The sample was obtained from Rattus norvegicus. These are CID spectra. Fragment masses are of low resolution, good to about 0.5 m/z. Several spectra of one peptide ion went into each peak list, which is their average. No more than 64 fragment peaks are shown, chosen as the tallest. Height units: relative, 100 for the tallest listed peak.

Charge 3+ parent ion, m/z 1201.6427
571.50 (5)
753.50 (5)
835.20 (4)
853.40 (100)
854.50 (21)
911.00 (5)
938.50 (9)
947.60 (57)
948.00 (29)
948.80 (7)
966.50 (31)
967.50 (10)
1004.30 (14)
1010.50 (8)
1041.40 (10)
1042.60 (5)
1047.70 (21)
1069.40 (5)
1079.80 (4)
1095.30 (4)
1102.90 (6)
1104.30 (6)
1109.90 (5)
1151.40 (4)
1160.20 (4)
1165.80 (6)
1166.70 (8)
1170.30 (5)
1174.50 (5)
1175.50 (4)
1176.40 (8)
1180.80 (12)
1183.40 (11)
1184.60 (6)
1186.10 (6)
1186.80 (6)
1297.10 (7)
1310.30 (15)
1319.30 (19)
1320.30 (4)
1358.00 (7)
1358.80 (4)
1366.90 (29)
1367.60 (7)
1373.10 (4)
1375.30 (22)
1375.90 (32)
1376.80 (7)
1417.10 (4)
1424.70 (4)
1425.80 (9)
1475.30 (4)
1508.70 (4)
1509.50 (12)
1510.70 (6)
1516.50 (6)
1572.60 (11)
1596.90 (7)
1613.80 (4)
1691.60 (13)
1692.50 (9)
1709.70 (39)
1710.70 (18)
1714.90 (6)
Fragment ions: y(8) at 853.40 | y(9) at 966.50 | y(19)^2 at 947.60 | y(20)^2 at 1004.30 | y(21)^2 at 1047.70 | y(22)^2 at 1104.30 | y(26)^2 at 1297.10 | y(29)^2 at 1425.80 | y(30)^2 at 1475.30 | b(8) at 753.50 | b(11) at 1010.50 | b(16) at 1509.50 | b(17) at 1596.90 | b(18) at 1709.70 | b(25)^2 at 1183.40 | b(28)^2 at 1319.30 | b(29)^2 at 1375.90 | b(36)^2 at 1714.90 | y(19)-H2O^2 at 938.50 | b(25)-H2O^2 at 1174.50 | b(28)-H2O^2 at 1310.30 | y(11) or y(24)-H2O^2 at 1180.80 | b(29)-H2O^2 or y(13) at 1366.90 | y(8) isotope at 854.50 | y(9) isotope at 967.50 | b(18) isotope at 1710.70
Candidate: AQAALQAVSAVQSGNLSLPGATSNEGTLLPGQSPVLR (prob. 90%)
Modifications: none; Theoretical neutral mass: 3601.9064 Da; Explained intensity: 66%; Backbone bonds with an ion: 11 of 36; Protein match: Polypyrimidine tract-binding protein 3 (Ptbp3, Q9Z118); Position in protein: 118-154; Protein's organism: Rattus norvegicus